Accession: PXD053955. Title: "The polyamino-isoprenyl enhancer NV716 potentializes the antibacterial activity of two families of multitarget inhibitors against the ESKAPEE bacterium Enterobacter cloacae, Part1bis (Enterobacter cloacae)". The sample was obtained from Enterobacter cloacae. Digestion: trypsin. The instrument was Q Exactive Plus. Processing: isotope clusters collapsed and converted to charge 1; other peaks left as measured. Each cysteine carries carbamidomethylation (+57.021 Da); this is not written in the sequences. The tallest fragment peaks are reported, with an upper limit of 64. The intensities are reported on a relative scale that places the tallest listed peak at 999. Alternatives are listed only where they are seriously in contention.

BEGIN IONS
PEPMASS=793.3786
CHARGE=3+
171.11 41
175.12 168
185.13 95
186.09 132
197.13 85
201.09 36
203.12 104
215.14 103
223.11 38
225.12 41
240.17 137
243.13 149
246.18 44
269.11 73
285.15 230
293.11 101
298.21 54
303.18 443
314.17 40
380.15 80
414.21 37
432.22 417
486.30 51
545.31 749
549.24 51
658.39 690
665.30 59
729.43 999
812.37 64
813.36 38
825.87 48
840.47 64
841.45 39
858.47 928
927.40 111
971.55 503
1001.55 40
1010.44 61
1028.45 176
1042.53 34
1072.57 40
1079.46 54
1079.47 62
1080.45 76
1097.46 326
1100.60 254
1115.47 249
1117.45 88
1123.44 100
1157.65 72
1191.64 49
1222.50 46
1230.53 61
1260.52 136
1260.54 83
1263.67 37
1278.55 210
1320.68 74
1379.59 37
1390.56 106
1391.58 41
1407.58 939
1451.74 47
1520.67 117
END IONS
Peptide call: NAVENHFDTSYELEALLEQR
Reliability: 0.99
Calculated mass: 2377.1186 Da | Explained intensity: 85% | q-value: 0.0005
Assignments:
729.43	y(6)
1407.58	b(12)
858.47	y(7)
545.31	y(4)
658.39	y(5)
971.55	y(8)
303.18	y(2)
432.22	y(3)
1097.46	b(10)-H2O
1100.60	y(9)
1115.47	b(10)
285.15	b(3)
1278.55	b(11)
1028.45	b(9)
175.12	y(1)
243.13	int(EL)
1260.52	b(11)-H2O
186.09	b(2)
1520.67	b(13)
927.40	b(8)
1390.56	b(12)-NH3
215.14	int(EL-CO)
293.11	int(YE)
185.13	int(AL)
380.15	int(SYE)
840.47	y(7)-H2O
812.37	b(7)
1010.44	b(9)-H2O
665.30	b(6)
298.21	int(ALL)
549.24	b(10)-H2O^2
1451.74	y(12)
171.11	int(AV)
225.12	int(EL-H2O)
314.17	int(LEA)
414.21	y(3)-H2O
1263.67	y(10)
1379.59	a(12)
201.09	int(EA)